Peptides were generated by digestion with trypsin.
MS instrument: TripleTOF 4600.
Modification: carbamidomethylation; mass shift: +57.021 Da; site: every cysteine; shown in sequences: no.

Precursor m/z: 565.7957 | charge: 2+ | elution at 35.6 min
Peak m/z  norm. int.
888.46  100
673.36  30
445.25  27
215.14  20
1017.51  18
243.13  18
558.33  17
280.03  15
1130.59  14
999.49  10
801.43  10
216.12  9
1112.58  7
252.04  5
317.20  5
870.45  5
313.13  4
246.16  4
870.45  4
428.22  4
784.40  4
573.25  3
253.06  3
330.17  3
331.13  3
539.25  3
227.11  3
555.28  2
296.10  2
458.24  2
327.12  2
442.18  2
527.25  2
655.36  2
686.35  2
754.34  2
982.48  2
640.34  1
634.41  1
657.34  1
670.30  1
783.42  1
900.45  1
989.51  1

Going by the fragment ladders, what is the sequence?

The precursor sits at m/z 565.7957 with charge 2+, so the neutral mass is 1129.577 Da.

y-ion ladder, read starting at the C-terminus, from H2O plus a proton (19.018):
y2 246.16: +227.14 = maybe A + R, or L/I + N, or Q + V; order not shown
y3 317.20: +71.04 = A
y4 445.25: +128.05 = Q
y5 558.33: +113.08 = L/I
y6 673.36: +115.03 = D
y7 801.43: +128.07 = Q
y8 888.46: +87.03 = S
y9 1017.51: +129.05 = E
Remaining mass between the last y ion and MH+: 113.07 = L/I

b ladder (N-terminus first), start = proton (1.007):
b2 243.13: +242.12 = maybe E + L/I, or K + N; order not shown
b3 330.17: +87.04 = S
b5 573.25: +243.08 = maybe D + Q, or E + N; order not shown

Combined: LESQDLQA[227.14]. These steps give only the mass of each gap. Each L may be isoleucine.

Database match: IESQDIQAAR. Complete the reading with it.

The gap of 227.14 is AR, calculated 227.138.
Whole peptide: calculated 1129.573 Da, measured 1129.577.

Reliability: 99%
Interpreted peaks: {"a2": 215.14, "b2": 243.13, "y2": 246.16, "y3": 317.20, "b3": 330.17, "internal SQD": 331.13, "y4-NH3": 428.22, "y4": 445.25, "y5": 558.33, "b5": 573.25, "y6-H2O": 655.36, "y6": 673.36, "y7-H2O": 783.42, "y7-NH3": 784.40, "y7": 801.43, "y8-H2O": 870.45, "y8": 888.46, "y9-H2O": 999.49, "y9": 1017.51}